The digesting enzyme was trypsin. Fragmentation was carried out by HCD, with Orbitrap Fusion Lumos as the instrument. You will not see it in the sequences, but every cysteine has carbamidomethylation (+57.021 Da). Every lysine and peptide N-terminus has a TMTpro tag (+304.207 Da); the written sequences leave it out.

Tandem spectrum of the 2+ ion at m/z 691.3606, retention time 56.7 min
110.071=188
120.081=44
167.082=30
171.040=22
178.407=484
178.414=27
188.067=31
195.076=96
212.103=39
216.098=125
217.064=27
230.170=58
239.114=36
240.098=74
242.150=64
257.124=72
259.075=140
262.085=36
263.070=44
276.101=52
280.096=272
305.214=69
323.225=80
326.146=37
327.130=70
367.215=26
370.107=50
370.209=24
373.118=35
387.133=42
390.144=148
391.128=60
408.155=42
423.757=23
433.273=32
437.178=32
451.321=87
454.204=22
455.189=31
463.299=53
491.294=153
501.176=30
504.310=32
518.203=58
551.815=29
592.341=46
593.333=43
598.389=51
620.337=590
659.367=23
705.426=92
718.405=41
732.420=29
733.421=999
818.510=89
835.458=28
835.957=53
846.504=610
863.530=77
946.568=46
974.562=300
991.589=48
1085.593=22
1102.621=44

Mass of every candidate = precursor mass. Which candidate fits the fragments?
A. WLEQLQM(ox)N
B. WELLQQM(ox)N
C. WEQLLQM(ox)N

The peptide is WELLQQM(ox)N (B).

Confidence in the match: high, 99%
Peak identities: 216.098 y(2)-CH4SO | 242.150 int(LQ) | 257.124 int(QQ) | 262.085 y(2)-H2O | 263.070 y(2)-NH3 | 276.101 int(QM(ox)) | 280.096 y(2) | 305.214 tag ion | 370.209 int(LQQ) | 390.144 y(3)-H2O | 391.128 y(3)-NH3 | 408.155 y(3) | 463.299 a(1) | 491.294 b(1) | 518.203 y(4)-H2O | 592.341 a(2) | 620.337 b(2) | 705.426 a(3) | 733.421 b(3) | 818.510 a(4) | 846.504 b(4) | 946.568 a(5) | 974.562 b(5) | 1085.593 b(6)-NH3 | 1102.621 b(6)